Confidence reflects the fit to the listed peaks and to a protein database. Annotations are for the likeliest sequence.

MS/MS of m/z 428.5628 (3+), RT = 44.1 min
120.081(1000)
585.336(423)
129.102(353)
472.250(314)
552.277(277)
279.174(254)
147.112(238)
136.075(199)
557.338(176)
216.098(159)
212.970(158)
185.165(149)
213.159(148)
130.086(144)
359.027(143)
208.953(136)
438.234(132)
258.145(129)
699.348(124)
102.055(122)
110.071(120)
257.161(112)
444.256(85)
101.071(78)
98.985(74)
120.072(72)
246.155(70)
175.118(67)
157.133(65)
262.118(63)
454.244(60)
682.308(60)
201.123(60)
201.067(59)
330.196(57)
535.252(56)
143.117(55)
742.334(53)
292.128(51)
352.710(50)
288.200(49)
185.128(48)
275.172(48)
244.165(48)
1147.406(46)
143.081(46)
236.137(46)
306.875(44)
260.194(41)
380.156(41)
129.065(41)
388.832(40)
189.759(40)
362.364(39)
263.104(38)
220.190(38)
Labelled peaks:
147.112: y1 +K
275.172: y2 +Q
438.234: y3 +Y
552.277: y4 +N
699.348: y5 +F
472.250: b4
585.336: b5 +L
129.102: y1-H2O
130.086: y1-NH3
257.161: y2-H2O
258.145: y2-NH3
535.252: y4-NH3
682.308: y5-NH3
454.244: b4-H2O
444.256: a4
557.338: a5
201.123: int(SL)
262.118: int(FN)
292.128: int(YQ)
101.071: immonium Q
120.081: immonium F
136.075: immonium Y
Proposed peptide: LRDSLFNYQK
Estimated confidence: 99%
Other candidates: nothing close
Molecular formula: C58H90N16O17 | Calculated mass: 1282.6670 Da | Precursor error: -0.3 ppm | Share of listed intensity explained: 61% | Protein: Fibrinogen alpha chain (FGA, P02672) | Species: Bos taurus

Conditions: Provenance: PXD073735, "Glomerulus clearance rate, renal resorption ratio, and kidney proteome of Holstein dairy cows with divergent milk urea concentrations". The sample originates from Bos taurus. Experimental condition: strain: German Holstein; material: kidney cortex and medulla; medium: total mixed ration, 15% crude protein. The protease here was trypsin. The mass spectrometer used for acquisition was Q Exactive HF.